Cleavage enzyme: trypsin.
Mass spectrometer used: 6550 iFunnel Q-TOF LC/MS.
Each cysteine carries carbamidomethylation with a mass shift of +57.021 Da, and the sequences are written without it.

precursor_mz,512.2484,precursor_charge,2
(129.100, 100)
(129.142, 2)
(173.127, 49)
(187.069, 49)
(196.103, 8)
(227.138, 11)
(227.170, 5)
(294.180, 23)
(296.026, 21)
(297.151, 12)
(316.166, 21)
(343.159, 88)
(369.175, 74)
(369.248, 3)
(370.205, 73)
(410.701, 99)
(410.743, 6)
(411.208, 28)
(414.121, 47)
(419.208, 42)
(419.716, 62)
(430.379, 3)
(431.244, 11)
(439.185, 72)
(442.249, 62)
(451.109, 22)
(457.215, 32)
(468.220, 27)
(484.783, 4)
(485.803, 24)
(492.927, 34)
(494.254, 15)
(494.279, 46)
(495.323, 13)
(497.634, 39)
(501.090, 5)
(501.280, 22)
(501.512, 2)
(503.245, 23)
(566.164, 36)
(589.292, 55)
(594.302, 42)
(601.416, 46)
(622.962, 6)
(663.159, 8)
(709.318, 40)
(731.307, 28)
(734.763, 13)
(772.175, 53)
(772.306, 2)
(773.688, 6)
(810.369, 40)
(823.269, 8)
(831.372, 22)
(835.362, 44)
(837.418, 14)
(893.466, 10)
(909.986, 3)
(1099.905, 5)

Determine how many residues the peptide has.
Its length is 8 residues.

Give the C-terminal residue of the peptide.
K = lysine.

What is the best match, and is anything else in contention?
ADKDYHFK
Assignment confidence: 99%
Also possible: none close

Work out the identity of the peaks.
129.100 is y1-H2O; 410.701 is y6-NH3++; 439.185 is b7++; 187.069 is b2; 594.302 is y4; 419.208 is y6++; 709.318 is y5; 468.220 is y7-NH3++; 294.180 is y2; 503.245 is precursor-H2O++; 837.418 is y6; 297.151 is b3-H2O; 431.244 is y3

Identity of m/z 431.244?
You are looking at y3 at m/z 431.244, which corresponds to the last 3 residues (HFK), charge 1+.

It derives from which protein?
Nucleophosmin (NPM1, P06748), residues 25 to 32.